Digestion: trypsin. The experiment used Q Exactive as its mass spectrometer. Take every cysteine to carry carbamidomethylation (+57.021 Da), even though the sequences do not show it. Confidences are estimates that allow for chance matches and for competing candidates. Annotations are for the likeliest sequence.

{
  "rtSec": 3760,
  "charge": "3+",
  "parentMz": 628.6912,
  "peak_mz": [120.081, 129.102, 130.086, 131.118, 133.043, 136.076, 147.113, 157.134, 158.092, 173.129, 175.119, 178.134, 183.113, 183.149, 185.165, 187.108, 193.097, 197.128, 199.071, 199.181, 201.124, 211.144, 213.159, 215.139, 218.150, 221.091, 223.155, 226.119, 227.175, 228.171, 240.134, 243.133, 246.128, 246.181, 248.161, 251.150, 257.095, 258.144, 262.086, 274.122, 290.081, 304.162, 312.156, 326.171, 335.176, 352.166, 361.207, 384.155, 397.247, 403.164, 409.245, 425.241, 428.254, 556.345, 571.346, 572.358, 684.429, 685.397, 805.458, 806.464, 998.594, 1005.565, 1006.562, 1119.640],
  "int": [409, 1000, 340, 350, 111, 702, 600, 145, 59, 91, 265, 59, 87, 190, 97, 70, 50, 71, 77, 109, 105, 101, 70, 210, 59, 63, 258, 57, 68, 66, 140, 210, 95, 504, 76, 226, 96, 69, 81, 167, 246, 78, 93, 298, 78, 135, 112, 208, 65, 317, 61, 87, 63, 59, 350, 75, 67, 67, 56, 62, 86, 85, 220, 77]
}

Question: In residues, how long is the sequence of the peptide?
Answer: The peptide has 16 residues.

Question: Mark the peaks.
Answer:
| m/z | ion |
|---|---|
| 129.102 | y1-18 |
| 130.086 | y1-17 |
| 133.043 | Imm-C(cam) |
| 147.113 | y1 |
| 228.171 | y2-18 |
| 246.128 | a2 |
| 246.181 | y2 |
| 274.122 | b2 |
| 326.171 | int PID |
| 361.207 | y3 |
| 403.164 | b3 |
| 425.241 | int PIDV |
| 428.254 | int LEKG |
| 571.346 | y5 |
| 684.429 | y6 |
| 998.594 | y9 |

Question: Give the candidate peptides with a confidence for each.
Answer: LCELLEKGEKLPIDVK [almost certain, 99%]

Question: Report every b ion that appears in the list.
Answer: b2 and b3.